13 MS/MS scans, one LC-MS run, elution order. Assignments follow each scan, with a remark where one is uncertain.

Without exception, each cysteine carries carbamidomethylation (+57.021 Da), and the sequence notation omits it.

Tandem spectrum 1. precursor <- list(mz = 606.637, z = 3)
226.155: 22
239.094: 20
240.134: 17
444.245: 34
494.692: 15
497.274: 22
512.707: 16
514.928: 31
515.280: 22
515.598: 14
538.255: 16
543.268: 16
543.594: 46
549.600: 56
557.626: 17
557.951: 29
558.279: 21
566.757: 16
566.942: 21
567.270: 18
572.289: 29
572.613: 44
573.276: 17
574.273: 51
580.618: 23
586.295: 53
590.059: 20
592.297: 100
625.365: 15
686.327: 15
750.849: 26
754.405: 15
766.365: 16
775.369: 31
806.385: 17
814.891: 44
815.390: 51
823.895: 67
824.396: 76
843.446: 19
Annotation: 444.245: y4, 515.280: y5, 226.155: b2, 497.274: b5, 625.365: b6, 240.134: b5-H2O^2+
Putative peptide: KPAAEKTPVAEKAPAEK, carrying an iron(III) ion in place of three protons (+52.911 Da) at an undetermined site (prob. 0.40)

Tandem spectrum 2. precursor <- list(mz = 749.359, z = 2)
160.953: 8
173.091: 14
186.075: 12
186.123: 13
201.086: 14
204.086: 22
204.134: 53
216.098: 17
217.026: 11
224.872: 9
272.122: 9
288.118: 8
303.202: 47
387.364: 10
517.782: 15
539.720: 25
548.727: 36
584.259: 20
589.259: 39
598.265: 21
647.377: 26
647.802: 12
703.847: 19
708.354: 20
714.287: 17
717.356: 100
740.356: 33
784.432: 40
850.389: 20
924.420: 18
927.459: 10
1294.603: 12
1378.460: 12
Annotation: 204.134: y2, 303.202: y3, 647.377: y7, 784.432: y8, 517.782: y10^2+, 714.287: b7, 548.727: b11^2+, 598.265: b12^2+, 1294.603: b13, 647.802: b13^2+, 186.123: y2-H2O, 539.720: b11-H2O^2+, 589.259: b12-H2O^2+, 717.356: parent-CH4SO^2+, 740.356: parent-H2O^2+
Putative peptide: M[+15.9949]SGGDHIHSGTVVGK (prob. 0.40)

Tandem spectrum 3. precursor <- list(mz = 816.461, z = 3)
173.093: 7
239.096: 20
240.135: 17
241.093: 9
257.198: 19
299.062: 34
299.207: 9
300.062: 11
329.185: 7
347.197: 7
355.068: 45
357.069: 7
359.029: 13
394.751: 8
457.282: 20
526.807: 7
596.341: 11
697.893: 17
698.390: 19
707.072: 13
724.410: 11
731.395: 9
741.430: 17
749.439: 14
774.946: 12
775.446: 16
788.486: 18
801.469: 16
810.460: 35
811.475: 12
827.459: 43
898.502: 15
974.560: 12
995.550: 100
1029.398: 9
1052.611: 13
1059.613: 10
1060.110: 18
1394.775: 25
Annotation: nothing assigned
Putative peptide: unassigned

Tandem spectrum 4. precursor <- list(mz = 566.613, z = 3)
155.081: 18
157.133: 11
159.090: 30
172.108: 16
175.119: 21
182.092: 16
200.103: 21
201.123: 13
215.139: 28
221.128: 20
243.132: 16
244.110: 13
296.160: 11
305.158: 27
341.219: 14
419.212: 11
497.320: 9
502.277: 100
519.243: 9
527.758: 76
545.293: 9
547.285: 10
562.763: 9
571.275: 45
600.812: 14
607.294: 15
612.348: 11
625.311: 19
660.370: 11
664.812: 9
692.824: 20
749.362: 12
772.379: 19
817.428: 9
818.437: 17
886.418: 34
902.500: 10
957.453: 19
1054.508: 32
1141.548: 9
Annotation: 341.219: y3, 497.320: y4, 612.348: y5, 772.379: y6, 886.418: y7, 957.453: y8, 1054.508: y9, 527.758: y9^2+, 1141.548: y10, 571.275: y10^2+, 692.824: y12^2+, 749.362: y13^2+, 200.103: b2, 519.243: y9-NH3^2+, 562.763: y10-NH3^2+, 182.092: b2-H2O, 296.160: b3-NH3, 625.311: b6-H2O, 172.108: a2, 244.110: internal-GW, 159.090: imm(W)
Putative peptide: QAIGWSPANCDRPPK picked at isotope +1 (prob. 0.99)
Matched intensity: 55%
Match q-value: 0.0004

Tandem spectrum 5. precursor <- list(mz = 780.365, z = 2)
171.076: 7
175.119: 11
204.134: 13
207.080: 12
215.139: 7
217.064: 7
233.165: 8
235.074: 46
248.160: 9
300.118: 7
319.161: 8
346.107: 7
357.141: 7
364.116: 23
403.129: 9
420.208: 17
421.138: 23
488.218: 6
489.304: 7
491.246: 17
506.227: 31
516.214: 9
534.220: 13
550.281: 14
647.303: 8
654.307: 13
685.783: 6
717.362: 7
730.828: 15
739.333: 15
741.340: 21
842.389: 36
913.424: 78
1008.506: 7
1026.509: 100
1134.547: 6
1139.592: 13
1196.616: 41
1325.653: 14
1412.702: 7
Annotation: nothing assigned
Putative peptide: no confident match

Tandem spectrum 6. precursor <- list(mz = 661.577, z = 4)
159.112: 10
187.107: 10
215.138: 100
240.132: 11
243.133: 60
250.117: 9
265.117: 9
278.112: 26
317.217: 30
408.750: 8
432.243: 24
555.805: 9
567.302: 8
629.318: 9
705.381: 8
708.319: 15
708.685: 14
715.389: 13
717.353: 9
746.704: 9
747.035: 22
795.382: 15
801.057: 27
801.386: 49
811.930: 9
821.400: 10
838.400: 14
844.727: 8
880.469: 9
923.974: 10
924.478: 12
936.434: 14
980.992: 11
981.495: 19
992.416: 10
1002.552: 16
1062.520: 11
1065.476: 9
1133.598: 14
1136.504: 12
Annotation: 317.217: y3, 159.112: y3^2+, 432.243: y4, 408.750: y7^2+, 1002.552: y9, 1133.598: y10, 567.302: y10^2+, 705.381: y12^2+, 811.930: y14^2+, 880.469: y15^2+, 923.974: y16^2+, 980.992: y17^2+, 1062.520: y18^2+, 708.685: y18^3+, 746.704: y19^3+, 801.057: y20^3+, 243.133: b2, 215.138: a2, 250.117: internal-YN-CO, 278.112: internal-YN, 747.035: y19^3+ M+1, 801.386: y20^3+ M+1, 924.478: y16^2+ M+1, 981.495: y17^2+ M+1
Putative peptide: LEYNYNSHNVYIMADKQKN[+0.9840]GIK (prob. 0.98)
Matched intensity: 74%
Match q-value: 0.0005

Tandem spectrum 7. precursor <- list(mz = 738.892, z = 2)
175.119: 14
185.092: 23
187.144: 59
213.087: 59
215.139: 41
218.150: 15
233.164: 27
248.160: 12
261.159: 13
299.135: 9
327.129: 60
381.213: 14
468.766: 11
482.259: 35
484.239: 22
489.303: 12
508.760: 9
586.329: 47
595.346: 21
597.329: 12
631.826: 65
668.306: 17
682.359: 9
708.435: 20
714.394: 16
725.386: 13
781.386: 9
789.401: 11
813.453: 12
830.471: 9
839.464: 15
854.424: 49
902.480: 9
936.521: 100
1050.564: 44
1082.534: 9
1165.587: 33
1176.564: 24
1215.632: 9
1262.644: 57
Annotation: 218.150: y2, 381.213: y3, 482.259: y4, 595.346: y5, 708.435: y6, 839.464: y7, 936.521: y8, 468.766: y8^2+, 1050.564: y9, 1165.587: y10, 1262.644: y11, 631.826: y11^2+, 215.139: b2, 187.144: a2, 185.092: internal-PD-CO, 213.087: internal-PD, 327.129: internal-PDN, 668.306: internal-PDNPML
Putative peptide: ITPDNPMLITYAK (prob. 0.75)

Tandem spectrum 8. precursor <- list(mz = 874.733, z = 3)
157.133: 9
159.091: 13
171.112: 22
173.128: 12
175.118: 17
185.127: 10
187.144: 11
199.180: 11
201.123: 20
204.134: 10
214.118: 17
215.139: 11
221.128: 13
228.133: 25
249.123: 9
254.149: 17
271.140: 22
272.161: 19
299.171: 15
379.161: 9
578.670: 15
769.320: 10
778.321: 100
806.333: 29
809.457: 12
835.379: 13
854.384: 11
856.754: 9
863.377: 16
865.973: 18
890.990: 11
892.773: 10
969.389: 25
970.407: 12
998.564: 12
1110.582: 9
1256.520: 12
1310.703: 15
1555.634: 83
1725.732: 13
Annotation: 175.118: y1, 806.333: y6, 969.389: y7, 1256.520: y9, 1555.634: y12, 778.321: y12^2+, 1725.732: y14, 863.377: y14^2+, 171.112: b2, 272.161: b3, 769.320: y12-H2O^2+, 254.149: b3-H2O, 173.128: internal-VT-CO, 201.123: internal-VT, 214.118: internal-NV, 221.128: internal-TF-CO, 249.123: internal-TF, 271.140: internal-NVG, 379.161: internal-TYN, 159.091: imm(W)
Putative peptide: AVTFTYNVGIPSDTWYGHNYCR picked at isotope +1 (prob. 0.70); else AVTFTYN[+0.9840]VGIPSDTWYGHNYCR (prob. 0.20)

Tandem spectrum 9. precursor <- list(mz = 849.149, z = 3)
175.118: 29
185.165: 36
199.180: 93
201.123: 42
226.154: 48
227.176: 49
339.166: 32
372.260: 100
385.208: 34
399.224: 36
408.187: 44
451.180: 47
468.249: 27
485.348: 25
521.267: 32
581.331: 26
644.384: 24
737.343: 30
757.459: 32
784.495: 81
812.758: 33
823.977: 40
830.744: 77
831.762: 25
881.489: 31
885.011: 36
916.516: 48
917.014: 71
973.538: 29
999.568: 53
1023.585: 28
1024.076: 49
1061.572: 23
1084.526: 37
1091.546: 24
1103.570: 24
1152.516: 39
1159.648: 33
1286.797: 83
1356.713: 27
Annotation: 372.260: y3, 485.348: y4, 1286.797: y11, 823.977: y15^2+, 881.489: y16^2+, 917.014: y17^2+, 1024.076: y19^2+, 227.176: b2, 399.224: b4, 885.011: y17-CH4SO^2+, 581.331: b6-H2O, 199.180: a2, 385.208: internal-LGDV
Putative peptide: LLGDVTIAN[+0.9840]GGVM[+15.9949]PNIHNLLLPKK picked at isotope +1 (prob. 0.90)
Matched intensity: 40%

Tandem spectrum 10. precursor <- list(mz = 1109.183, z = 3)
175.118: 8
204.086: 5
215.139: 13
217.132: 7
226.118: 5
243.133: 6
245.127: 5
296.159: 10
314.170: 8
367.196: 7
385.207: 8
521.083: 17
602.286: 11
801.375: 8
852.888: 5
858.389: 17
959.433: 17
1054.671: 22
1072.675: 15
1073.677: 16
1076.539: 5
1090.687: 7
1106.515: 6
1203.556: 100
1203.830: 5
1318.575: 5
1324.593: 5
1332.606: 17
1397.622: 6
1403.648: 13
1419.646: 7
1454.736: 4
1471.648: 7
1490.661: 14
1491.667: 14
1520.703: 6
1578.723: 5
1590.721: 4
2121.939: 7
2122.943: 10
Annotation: 175.118: y1, 801.375: y6, 858.389: y7, 959.433: y8, 1106.515: y9, 1203.556: y10, 602.286: y10^2+, 1332.606: y11, 1403.648: y12, 1490.661: y13, 243.133: b2, 314.170: b3, 385.207: b4, 1419.646: b13, 1520.703: b14, 2121.939: b21, 296.159: b3-H2O, 367.196: b4-H2O, 852.888: b17-NH3^2+, 215.139: a2, 217.132: internal-PF-CO, 245.127: internal-PF, 1491.667: y13 M+1, 2122.943: b21 M+1
Putative peptide: EIAAFFGQTSHETTGGSLSAEPFTGGYCFVR picked at isotope +1 (prob. 0.90)
Matched intensity: 71%
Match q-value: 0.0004

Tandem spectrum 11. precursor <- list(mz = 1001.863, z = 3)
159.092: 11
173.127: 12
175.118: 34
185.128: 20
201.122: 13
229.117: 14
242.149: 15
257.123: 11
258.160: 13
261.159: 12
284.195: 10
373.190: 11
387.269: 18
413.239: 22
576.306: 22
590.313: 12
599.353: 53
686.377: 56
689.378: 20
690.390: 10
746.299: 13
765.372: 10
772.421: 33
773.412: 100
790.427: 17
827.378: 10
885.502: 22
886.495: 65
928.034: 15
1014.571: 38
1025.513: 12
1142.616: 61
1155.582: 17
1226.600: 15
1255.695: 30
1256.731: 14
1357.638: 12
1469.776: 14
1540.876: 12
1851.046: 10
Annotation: 175.118: y1, 387.269: y3, 599.353: y5, 686.377: y6, 773.412: y7, 886.495: y8, 1014.571: y9, 1142.616: y10, 1255.695: y11, 1469.776: y13, 185.128: b2, 284.195: b3, 413.239: b4, 576.306: b5, 689.378: b6, 790.427: b7, 772.421: b7-H2O, 885.502: b8-H2O, 173.127: internal-LS-CO, 201.122: internal-LS, 229.117: internal-VE, 242.149: internal-IQ, 257.123: internal-QQ
Putative peptide: ALVEYLTIADQSSAADVIQQLSSPDLVR picked at isotope +1 (prob. 0.98)
Matched intensity: 77%
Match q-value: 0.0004

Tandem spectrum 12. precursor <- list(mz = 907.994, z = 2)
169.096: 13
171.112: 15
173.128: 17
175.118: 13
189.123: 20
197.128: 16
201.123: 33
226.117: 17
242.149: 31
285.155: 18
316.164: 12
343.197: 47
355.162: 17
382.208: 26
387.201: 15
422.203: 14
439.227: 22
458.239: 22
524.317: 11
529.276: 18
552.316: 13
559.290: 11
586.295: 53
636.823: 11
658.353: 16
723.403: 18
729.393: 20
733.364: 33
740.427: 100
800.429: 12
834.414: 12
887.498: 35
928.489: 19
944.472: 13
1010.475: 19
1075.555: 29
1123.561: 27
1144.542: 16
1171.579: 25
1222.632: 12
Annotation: 189.123: y2, 740.427: y8, 887.498: y9, 242.149: b3, 343.197: b4, 658.353: b7, 729.393: b8, 800.429: b9, 928.489: b10, 1075.555: b11, 171.112: y2-H2O, 723.403: y8-NH3, 285.155: internal-GLN, 316.164: internal-PAF, 382.208: internal-PGLN, 387.201: internal-PAFA, 439.227: internal-PGLNG, 458.239: internal-PAFAA, 552.316: internal-PGLNGL, 586.295: internal-PAFAAQ
Putative peptide: AAVTPAFAAQFPGLNGLGL (prob. 0.90)
Matched intensity: 61%
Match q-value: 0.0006
Termini: one end was not made by the enzyme

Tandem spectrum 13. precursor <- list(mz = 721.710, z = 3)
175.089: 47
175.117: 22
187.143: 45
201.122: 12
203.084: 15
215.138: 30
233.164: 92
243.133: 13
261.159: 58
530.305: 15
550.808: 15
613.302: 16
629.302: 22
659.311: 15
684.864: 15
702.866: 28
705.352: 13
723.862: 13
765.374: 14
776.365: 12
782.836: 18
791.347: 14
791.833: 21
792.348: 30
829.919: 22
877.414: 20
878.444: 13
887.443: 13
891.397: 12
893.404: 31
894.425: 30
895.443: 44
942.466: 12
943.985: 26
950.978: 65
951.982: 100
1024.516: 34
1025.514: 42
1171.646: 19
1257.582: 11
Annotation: nothing assigned
Putative peptide: unidentified

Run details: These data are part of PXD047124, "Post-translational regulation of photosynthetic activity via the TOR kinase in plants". Taxon: Nicotiana benthamiana. For digestion, trypsin was used. Spectra from Q Exactive, fragmentation method HCD.